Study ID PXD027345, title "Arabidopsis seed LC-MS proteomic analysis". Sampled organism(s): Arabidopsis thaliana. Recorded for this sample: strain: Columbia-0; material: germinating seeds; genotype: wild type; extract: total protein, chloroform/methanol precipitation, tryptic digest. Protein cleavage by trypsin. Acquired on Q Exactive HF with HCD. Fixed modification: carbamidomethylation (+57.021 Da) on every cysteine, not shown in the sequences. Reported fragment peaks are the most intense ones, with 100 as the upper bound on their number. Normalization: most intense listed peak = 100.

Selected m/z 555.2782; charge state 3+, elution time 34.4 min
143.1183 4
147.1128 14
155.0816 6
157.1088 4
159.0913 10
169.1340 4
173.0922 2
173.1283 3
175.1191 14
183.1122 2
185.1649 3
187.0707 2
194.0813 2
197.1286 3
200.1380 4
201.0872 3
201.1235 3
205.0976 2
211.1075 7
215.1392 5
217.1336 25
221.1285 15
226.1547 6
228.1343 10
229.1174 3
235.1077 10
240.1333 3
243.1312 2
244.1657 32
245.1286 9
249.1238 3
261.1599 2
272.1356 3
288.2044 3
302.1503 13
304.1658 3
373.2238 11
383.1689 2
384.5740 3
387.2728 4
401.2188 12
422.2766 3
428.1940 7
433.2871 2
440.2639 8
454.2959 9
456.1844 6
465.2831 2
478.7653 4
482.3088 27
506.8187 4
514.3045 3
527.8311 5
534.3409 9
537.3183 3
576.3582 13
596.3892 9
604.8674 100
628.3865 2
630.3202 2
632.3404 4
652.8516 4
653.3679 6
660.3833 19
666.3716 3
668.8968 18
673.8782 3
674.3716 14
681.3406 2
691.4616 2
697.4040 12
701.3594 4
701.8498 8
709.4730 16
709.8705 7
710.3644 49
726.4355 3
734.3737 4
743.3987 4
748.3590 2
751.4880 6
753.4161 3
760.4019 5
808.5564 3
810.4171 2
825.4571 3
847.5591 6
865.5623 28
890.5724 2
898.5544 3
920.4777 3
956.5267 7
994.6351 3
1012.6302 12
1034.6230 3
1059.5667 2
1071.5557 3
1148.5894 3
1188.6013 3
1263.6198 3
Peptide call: MSEKEAYQYFVLR (confidence 90%)
Modifications: none; Elemental formula: C76H114N18O22S; Explained intensity: 7%; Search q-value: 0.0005
Assignments:
175.1191	y1
288.2044	y2
387.2728	y3
534.3409	y4
697.4040	y5
825.4571	y6
1059.5667	y8
1188.6013	y9
157.1088	y1-H2O